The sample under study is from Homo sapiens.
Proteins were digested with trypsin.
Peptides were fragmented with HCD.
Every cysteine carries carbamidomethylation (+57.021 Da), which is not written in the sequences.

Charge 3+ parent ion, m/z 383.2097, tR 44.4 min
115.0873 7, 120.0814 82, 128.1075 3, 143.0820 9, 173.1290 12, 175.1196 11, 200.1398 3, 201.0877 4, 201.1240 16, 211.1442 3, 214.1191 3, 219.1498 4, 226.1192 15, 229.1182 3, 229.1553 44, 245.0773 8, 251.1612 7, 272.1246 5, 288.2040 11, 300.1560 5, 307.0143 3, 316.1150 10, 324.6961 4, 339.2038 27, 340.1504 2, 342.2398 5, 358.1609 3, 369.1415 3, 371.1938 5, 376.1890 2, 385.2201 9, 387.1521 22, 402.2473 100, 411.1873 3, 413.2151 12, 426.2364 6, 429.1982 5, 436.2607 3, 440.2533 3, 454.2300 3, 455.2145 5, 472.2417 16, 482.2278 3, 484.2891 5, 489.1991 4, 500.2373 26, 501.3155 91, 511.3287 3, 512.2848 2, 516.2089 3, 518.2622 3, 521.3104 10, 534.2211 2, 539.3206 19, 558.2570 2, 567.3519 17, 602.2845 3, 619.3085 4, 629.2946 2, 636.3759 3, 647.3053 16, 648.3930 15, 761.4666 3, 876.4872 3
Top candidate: AAEDLFVNIR
Probability correct: 99%
Runners-up: nothing close
Molecular formula: C51H82N14O16
Monoisotopic mass: 1146.6033 Da
Error: +3.4 ppm
Share of listed intensity explained: 66%
Bonds covered: 8 of 9
Source protein: Nck-associated protein 1 (NCKAP1, Q9Y2A7)
Position in protein: 306-315
Protein's organism: Homo sapiens
Observed mass: 1146.607 Da
Assigned peaks:
115.0873 a2+
120.0814 immonium F
143.0820 b2+
175.1196 y1+
201.0877 int(AE)
201.1240 int(DL-CO)
214.1191 int(VN)
229.1182 int(DL)
245.0773 int(ED)
251.1612 y4++
272.1246 b3+
288.2040 y2+
316.1150 int(AED)
324.6961 y5++
340.1504 int(EDL-H2O)
358.1609 int(EDL)
369.1415 b4-H2O+
376.1890 int(DLF)
385.2201 y3-NH3+
387.1521 b4+
402.2473 y3+
429.1982 int(AEDL)
472.2417 a5+
482.2278 b5-H2O+
484.2891 y4-NH3+
500.2373 b5+
501.3155 y4+
619.3085 a6+
629.2946 b6-H2O+
647.3053 b6+
761.4666 y6+